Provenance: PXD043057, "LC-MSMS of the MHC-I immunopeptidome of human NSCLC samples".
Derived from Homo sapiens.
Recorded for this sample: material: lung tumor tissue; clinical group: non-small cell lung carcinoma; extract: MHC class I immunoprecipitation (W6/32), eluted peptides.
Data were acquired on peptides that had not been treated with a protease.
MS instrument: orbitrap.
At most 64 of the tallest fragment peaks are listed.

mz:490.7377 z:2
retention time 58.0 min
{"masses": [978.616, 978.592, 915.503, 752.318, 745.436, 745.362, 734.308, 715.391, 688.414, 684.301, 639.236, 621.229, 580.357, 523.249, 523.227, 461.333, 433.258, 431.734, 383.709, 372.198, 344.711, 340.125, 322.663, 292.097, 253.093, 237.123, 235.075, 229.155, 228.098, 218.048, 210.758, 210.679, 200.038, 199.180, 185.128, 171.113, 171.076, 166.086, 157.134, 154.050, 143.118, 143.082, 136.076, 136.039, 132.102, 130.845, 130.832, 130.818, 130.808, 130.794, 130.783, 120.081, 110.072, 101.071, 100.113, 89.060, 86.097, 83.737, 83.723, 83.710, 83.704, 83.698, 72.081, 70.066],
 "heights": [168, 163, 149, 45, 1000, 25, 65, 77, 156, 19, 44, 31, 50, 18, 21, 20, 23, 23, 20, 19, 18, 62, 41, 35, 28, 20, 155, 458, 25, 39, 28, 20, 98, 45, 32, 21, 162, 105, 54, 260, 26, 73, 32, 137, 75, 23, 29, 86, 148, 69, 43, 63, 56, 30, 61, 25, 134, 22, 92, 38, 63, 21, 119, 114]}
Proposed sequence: DHSPDSLPL [confident, 99%]
Modifications: none; Chemical formula: C42H65N11O16; Mass error: -0.2 ppm; Bond coverage: 5 of 8; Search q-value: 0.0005; Protein: Lysine-specific histone demethylase 2 (KDM1B, Q8NB78); Position in protein: 15-23; Organism: Homo sapiens
Labelled peaks: {"132.10": "y1 +L", "229.16": "y2 +P", "253.09": "b2 +DH", "340.13": "b3 +S", "639.24": "b6 +PDS", "752.32": "b7 +L", "621.23": "b6-H2O", "734.31": "b7-H2O", "70.07": "immonium P", "86.10": "immonium L/I", "110.07": "immonium H"}